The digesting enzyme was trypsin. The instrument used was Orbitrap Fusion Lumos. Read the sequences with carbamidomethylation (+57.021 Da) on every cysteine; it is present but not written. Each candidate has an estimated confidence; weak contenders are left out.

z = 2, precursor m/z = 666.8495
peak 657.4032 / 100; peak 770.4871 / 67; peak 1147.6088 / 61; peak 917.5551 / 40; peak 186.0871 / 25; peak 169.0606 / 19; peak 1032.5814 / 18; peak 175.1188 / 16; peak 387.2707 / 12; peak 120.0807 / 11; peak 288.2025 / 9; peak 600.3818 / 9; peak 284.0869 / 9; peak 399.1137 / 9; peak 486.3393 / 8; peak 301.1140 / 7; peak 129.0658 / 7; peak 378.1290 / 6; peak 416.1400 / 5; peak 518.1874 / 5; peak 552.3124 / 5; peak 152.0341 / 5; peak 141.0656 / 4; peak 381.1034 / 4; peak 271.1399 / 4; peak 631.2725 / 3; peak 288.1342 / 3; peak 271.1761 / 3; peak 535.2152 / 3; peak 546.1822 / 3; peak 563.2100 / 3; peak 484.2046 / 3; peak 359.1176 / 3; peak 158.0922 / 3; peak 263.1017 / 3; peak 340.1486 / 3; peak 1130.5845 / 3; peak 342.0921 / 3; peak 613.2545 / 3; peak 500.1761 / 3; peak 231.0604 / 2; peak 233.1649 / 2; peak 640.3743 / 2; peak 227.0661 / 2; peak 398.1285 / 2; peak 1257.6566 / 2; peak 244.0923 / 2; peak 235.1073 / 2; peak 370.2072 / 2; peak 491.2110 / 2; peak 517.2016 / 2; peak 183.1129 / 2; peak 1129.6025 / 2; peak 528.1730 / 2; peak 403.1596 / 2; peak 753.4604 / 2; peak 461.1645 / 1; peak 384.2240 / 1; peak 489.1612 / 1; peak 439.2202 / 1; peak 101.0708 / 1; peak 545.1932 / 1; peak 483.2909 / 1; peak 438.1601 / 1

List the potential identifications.
#1 GQDDFLGNVVLR (99%)

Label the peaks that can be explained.
y1 +R 175.1188
y2 +L 288.2025
y3 +V 387.2707
y4 +V 486.3393
y5 +N 600.3818
y6 +G 657.4032
y7 +L 770.4871
y8 +F 917.5551
y9 +D 1032.5814
y10 +D 1147.6088
b2 +GQ 186.0871
b3 +D 301.1140
b4 +D 416.1400
b5 +F 563.2100
y2-NH3 271.1761
y6-NH3 640.3743
y7-NH3 753.4604
y10-H2O 1129.6025
y10-NH3 1130.5845
y11-H2O 1257.6566
b2-NH3 169.0606
b3-NH3 284.0869
b4-H2O 398.1285
b4-NH3 399.1137
b5-H2O 545.1932
b5-NH3 546.1822
a2 158.0922
a5 535.2152
internal-DD 231.0604
internal-DF-CO 235.1073
internal-QD 244.0923
internal-DF 263.1017
internal-GNV 271.1399
internal-QDD 359.1176
internal-GNVV 370.2072
internal-DDF 378.1290
internal-LGNV 384.2240
internal-DDFL 491.2110
imm. Q 101.0708
imm. F 120.0807